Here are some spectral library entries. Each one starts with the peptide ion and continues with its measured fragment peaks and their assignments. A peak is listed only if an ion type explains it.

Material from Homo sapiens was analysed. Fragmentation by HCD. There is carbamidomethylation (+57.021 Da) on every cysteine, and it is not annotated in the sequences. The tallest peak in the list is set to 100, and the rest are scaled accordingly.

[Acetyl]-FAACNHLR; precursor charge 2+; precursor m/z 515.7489
110.071 , 11 imm(H)
115.086 , 13 AA-CO internal
120.081 , 89 imm(F)
133.043 , 12 imm(C(cam))
143.082 , 8 AA internal
158.092 , 9 y1-NH3
162.091 , 93 a1
175.119 , 68 y1
190.086 , 67 b1
261.123 , 76 b2
288.203 , 28 y2
332.160 , 14 b3
341.658 , 12 y5-NH3^2
350.171 , 25 y5^2
377.176 , 7 y6-NH3^2
385.690 , 34 y6^2
408.235 , 7 y3-NH3
412.139 , 8 CNH internal
412.695 , 6 y7-NH3^2
421.208 , 23 y7^2
425.261 , 26 y3
483.176 , 6 ACNH internal
522.277 , 9 y4-NH3
539.305 , 46 y4
682.309 , 17 y5-NH3
699.335 , 95 y5
753.346 , 14 y6-NH3
770.372 , 99 y6
824.382 , 13 y7-NH3
841.409 , 100 y7
Confidence in the match: very high

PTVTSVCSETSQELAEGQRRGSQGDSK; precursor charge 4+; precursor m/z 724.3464
133.043 , 42 imm(C(cam))
147.112 , 26 y1
171.112 , 40 a2
173.128 , 27 TV-CO internal
199.107 , 54 b2
201.122 , 21 TV internal
234.146 , 65 y2
280.166 , 38 b3-H2O
399.223 , 25 b4
468.243 , 27 b5-H2O
486.252 , 25 b5
567.314 , 33 b6-H2O
688.335 , 22 y13^2
719.843 , 21 parent-H2O^4
770.687 , 50 y21^3
803.706 , 29 y22^3
809.403 , 30 y15^2
866.400 , 46 y24^3
873.435 , 25 y16^2
916.942 , 100 y17^2
967.467 , 88 y18^2
1031.987 , 47 y19^2
1075.506 , 72 y20^2
1155.525 , 74 y21^2
1205.059 , 25 y22^2
1248.572 , 29 y23^2
Confidence in the match: very high